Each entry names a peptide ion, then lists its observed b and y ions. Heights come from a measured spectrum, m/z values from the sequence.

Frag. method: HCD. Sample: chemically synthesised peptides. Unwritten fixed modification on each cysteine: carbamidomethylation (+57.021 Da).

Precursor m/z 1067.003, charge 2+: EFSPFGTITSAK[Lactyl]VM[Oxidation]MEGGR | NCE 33
1254.582 ... 999 y11,
175.119 ... 601 y1,
1153.534 ... 487 y10,
1002.482 ... 429 y18++,
1066.502 ... 418 y9,
1367.666 ... 379 y12,
1525.735 ... 291 y14,
885.432 ... 283 y16++,
289.162 ... 281 y3,
696.280 ... 251 y6,
995.465 ... 228 y8,
549.245 ... 214 y5,
795.349 ... 208 y7,
418.204 ... 162 y4,
1468.713 ... 132 y13,
277.118 ... 96 b2,
364.150 ... 92 b3

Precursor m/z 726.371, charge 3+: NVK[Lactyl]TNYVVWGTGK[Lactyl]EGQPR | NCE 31
272.172 ... 999 y2,
586.294 ... 905 y5,
1001.501 ... 885 y9,
457.252 ... 852 y4,
792.389 ... 766 b6,
843.432 ... 668 y7,
1187.580 ... 560 y10,
891.457 ... 521 b7,
944.480 ... 485 y8,
175.119 ... 446 y1,
214.119 ... 366 b2,
414.235 ... 313 b3,
258.145 ... 259 b4++,
990.525 ... 230 b8,
1286.649 ... 229 y11,
400.230 ... 210 y3,
501.254 ... 178 y9++,
786.410 ... 175 y6,
422.220 ... 160 y7++,
515.282 ... 135 b4,
629.325 ... 124 b5,
594.294 ... 117 y10++,
495.766 ... 94 b8++,
588.806 ... 49 b9++,
889.441 ... 47 b15++,
393.709 ... 40 y6++,
396.698 ... 25 b6++,
472.743 ... 14 y8++,
1233.626 ... 12 b10,
446.232 ... 9 b7++,
882.439 ... 6 y15++

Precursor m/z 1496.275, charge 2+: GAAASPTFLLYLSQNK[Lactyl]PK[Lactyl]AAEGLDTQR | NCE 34
1257.643 ... 999 y11,
1786.893 ... 343 y15,
404.225 ... 338 y3,
689.358 ... 332 y6,
889.437 ... 232 y8,
1457.759 ... 228 y12,
175.119 ... 192 y1,
1571.802 ... 183 y13,
960.474 ... 152 y9,
818.400 ... 143 y7,
1899.977 ... 137 y16,
519.252 ... 118 y4,
816.425 ... 81 b9,
358.172 ... 77 b5,
200.103 ... 61 b3

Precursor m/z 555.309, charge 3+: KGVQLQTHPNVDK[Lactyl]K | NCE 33
147.113 ... 999 y1,
772.420 ... 955 y6,
347.229 ... 922 y2,
659.349 ... 385 b12++,
462.256 ... 376 y3,
386.714 ... 372 y6++,
1010.527 ... 368 y8,
892.500 ... 325 b8,
768.412 ... 274 y13++,
690.367 ... 157 y11++,
552.301 ... 110 b10++,
675.367 ... 102 y5,
561.324 ... 99 y4,
909.479 ... 97 y7,
505.767 ... 78 y8++,
455.243 ... 73 y7++,
446.754 ... 70 b8++,
413.251 ... 68 b4,
186.124 ... 67 b2,
285.192 ... 61 b3,
1251.669 ... 57 y10,
526.335 ... 54 b5,
569.796 ... 42 y9++

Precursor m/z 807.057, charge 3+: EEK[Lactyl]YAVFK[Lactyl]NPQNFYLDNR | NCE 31
1166.559 ... 999 y9,
289.162 ... 990 y2,
941.448 ... 701 y7,
680.336 ... 574 y5,
583.783 ... 543 y9++,
175.119 ... 505 y1,
459.209 ... 464 b3,
827.405 ... 450 y6,
517.273 ... 364 y4,
792.377 ... 330 b6,
1280.602 ... 324 y10,
404.189 ... 257 y3,
622.272 ... 224 b4,
1069.506 ... 207 y8,
693.309 ... 186 b5,
640.805 ... 164 y10++,
535.257 ... 147 y8++,
939.446 ... 146 b7,
259.092 ... 118 b2,
740.863 ... 53 y11++,
1139.562 ... 53 b8,
1480.718 ... 51 y11,
796.883 ... 32 b12++,
471.227 ... 18 y7++,
1066.005 ... 15 b16++,
814.397 ... 11 y12++,
1350.658 ... 10 b10,
627.306 ... 9 b9++,
1253.605 ... 8 b9,
396.692 ... 7 b6++,
145.085 ... 4 y2++,
675.832 ... 4 b10++,
570.285 ... 3 b8++

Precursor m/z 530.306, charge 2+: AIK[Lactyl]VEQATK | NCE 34
875.483 ... 999 y7,
675.367 ... 812 y6,
576.299 ... 497 y5,
385.245 ... 252 b3,
438.245 ... 225 y7++,
185.128 ... 163 b2,
447.256 ... 157 y4,
319.198 ... 140 y3,
147.113 ... 139 y1,
248.160 ... 136 y2,
494.787 ... 80 y8++,
988.567 ... 17 y8,
484.313 ... 13 b4,
741.414 ... 9 b6,
371.211 ... 7 b6++